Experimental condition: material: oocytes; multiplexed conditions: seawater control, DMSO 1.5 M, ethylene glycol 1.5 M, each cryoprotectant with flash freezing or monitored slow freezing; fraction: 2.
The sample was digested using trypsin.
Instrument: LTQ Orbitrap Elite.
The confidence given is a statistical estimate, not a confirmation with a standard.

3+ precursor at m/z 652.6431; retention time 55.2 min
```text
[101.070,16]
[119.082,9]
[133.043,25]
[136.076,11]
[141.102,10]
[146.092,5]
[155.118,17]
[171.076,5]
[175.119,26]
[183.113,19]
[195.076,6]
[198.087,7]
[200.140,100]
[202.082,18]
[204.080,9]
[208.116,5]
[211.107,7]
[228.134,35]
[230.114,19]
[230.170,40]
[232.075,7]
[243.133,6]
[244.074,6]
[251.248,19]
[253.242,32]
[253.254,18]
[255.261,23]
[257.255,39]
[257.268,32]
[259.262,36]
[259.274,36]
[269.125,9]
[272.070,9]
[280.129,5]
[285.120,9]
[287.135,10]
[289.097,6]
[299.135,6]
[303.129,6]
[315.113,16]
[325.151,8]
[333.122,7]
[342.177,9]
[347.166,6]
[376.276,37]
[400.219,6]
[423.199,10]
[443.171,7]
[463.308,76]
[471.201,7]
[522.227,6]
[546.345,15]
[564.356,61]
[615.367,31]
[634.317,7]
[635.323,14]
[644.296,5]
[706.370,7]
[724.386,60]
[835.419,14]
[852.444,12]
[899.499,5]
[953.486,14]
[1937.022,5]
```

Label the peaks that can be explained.
376.276 (y1+); 463.308 (y2+); 564.356 (y3+); 724.386 (y4+); 852.444 (y5+); 953.486 (y6+); 228.134 (b2+); 342.177 (b3+); 644.296 (b6+); 546.345 (y3-H2O+); 706.370 (y4-H2O+); 835.419 (y5-NH3+); 211.107 (b2-NH3+); 325.151 (b3-NH3+); 200.140 (a2+); 285.120 (internal SNT-H2O); 303.129 (internal SNT); 315.113 (internal C(cam)AT-H2O); 333.122 (internal C(cam)AT); 101.070 (immonium Q); 133.043 (immonium C(cam)); 230.170 (whole tag)

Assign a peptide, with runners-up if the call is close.
NLNSNTQC(cam)ATQC(cam)TSK(tmt), 99%

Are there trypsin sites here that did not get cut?
Missed sites: 0.

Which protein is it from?
Uncharacterized protein (MGAL_10B051471, A0A8B6DJJ5), residues 22 to 36.